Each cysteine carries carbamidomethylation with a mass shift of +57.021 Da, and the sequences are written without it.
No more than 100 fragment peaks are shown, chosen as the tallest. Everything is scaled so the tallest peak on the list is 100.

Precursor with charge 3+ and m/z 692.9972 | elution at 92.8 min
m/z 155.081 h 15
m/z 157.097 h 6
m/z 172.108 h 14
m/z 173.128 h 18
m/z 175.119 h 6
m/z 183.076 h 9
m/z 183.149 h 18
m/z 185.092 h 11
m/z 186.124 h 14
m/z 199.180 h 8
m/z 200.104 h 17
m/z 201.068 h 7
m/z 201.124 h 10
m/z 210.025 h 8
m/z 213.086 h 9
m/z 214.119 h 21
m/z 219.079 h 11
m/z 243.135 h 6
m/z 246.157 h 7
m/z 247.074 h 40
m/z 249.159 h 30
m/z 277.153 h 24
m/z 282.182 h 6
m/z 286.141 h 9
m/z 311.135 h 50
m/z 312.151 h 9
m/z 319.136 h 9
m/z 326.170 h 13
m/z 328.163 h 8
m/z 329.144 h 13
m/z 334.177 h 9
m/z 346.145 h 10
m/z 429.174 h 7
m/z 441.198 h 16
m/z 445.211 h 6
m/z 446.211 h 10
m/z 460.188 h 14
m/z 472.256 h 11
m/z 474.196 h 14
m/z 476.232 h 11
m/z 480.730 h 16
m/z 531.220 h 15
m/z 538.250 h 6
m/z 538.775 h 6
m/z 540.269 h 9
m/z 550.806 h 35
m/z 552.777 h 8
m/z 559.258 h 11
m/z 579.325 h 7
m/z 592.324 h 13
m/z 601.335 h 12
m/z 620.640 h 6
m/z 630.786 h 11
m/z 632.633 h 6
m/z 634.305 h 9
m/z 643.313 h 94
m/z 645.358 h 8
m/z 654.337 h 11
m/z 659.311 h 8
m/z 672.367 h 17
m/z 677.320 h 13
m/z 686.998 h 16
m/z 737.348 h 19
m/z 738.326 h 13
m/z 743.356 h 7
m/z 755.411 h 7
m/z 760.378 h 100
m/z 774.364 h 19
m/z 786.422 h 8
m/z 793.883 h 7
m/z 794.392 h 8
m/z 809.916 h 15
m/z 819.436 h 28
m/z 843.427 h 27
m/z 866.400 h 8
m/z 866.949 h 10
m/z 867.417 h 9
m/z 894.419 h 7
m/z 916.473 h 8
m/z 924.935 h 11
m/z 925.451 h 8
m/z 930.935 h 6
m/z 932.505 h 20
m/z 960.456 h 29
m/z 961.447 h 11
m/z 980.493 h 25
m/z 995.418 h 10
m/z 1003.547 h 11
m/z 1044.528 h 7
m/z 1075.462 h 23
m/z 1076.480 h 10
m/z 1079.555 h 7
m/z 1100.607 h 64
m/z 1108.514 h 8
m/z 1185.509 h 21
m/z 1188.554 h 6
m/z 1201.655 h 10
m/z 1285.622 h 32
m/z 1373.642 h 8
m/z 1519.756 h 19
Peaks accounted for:
172.108 a2
183.076 b2-17
200.104 b2
286.141 internal IDG
311.135 b3-17
319.136 y2
326.170 internal PID
328.163 b3
334.177 internal YLG
474.196 b4-17
480.730 y8^2+
531.220 y4
538.250 y9^2+
634.305 y11-18^2+
643.313 y11^2+
659.311 y5
686.998 precursor-18^3+
737.348 y13^2+
774.364 b7-18
793.883 y14^2+
794.392 y14^2+ isotope
866.400 y15-18^2+
930.935 y16-17^2+
960.456 y8
1188.554 y10
1285.622 y11
Best match: QAQYLGMPIDGPFKPDHY
ID confidence: firm, 99%
Mods: none; Formula: C96H137N23O27S; Explained intensity: 30%; Cleavages seen: 11 of 17; Neutral mass: 2075.970 Da; Cleavage: one end was not made by the enzyme; Order not fixed by the main ion series: Q1-A2, G6-M7, G11-F13, P15-D16, H17-Y18

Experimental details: Derived from Cricetulus griseus. Recorded for this sample: strain: CHO-K1 (monoclonal antibody producing); material: cells; medium: SFM-II; treatment: 37 °C (no shift). The digest was prepared with trypsin. Note that the data were acquired on Orbitrap Eclipse with HCD fragmentation.